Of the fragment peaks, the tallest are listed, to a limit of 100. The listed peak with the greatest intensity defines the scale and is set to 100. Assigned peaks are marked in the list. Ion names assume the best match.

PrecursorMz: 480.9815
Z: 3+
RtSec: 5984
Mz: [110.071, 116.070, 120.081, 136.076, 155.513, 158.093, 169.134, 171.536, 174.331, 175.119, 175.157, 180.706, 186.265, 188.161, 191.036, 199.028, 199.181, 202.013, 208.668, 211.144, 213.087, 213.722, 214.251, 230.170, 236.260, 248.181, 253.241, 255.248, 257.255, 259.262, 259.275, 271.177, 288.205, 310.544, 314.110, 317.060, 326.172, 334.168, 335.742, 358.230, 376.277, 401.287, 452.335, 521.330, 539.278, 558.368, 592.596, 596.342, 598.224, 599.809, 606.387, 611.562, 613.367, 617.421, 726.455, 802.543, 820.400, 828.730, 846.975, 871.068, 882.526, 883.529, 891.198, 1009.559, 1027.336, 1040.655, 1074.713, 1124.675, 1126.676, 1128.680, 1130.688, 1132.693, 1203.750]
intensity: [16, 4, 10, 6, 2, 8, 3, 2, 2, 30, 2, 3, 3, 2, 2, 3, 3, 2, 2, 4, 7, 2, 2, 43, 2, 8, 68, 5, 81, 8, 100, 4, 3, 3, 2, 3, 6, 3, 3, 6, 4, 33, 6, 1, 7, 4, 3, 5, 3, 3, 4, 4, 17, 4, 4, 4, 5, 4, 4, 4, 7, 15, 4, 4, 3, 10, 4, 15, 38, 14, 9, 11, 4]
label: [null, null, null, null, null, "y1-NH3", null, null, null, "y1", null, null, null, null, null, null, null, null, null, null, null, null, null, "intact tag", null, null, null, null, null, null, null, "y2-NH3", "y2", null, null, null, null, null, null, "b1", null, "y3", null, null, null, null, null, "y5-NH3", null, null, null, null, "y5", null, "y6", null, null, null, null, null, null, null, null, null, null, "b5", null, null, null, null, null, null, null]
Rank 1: (+229.16)-QK(+229.16)LPDLIR
Reliability: firm, 99%
Modified residues: a TMT 6/10/11-plex tag on the N-terminus and a TMT 6/10/11-plex tag on K2
Formula: C60[13C]8H119N15[15N]2O16
Monoisotopic mass: 1439.9230 Da
Matched intensity: 22%
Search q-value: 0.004
Species: Mytilus galloprovincialis
Precursor neutral mass: 1439.923 Da

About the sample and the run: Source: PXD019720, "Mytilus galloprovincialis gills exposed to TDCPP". Sample source (organism): Mytilus galloprovincialis. Sample conditions: run type: fraction series; material: gills; mixed conditions: control, solvent control (acetone) and TDCPP 10 µg/L at 7 and 28 days; extract: high pH reversed-phase peptide fraction; fraction: fraction 7. Enzyme: trypsin. What were the spectra measured on? LTQ Orbitrap Elite.